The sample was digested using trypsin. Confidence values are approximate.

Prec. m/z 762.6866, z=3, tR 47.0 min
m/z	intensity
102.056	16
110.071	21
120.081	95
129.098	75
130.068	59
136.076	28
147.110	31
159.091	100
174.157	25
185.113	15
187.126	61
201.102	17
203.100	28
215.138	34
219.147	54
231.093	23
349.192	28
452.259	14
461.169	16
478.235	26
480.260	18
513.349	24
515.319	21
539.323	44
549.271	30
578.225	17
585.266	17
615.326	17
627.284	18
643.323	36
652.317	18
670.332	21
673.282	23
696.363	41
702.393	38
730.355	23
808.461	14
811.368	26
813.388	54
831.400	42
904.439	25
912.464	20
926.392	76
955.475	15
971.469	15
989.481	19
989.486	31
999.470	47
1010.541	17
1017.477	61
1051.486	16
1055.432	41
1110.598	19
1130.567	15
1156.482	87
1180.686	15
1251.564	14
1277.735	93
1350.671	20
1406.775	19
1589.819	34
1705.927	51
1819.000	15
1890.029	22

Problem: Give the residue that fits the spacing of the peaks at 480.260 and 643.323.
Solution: Taking the difference yields 163.063, in agreement with tyrosine (Y), residue mass 163.063.

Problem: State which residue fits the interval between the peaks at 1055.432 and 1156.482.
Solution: Here the gap is 101.050, a match for threonine (T) with its residue mass of 101.048.

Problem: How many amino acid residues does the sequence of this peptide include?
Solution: A total of 19 residues.

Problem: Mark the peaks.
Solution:
147.110 y1
349.192 y3
478.235 y4
549.271 y5
811.368 y7
926.392 y8
1055.432 y9
1156.482 y10
215.138 b2
480.260 b4
643.323 b5
730.355 b6
831.400 b7
1017.477 b8
1130.567 b9
1251.564 y11-H2O
813.388 b7-H2O
999.470 b8-H2O
452.259 a4
615.326 a5
989.486 a8
102.056 imm. E
110.071 imm. H
120.081 imm. F
136.076 imm. Y
159.091 imm. W

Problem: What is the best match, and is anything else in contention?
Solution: LTQHYSTWITEDDFAEMAK (99%)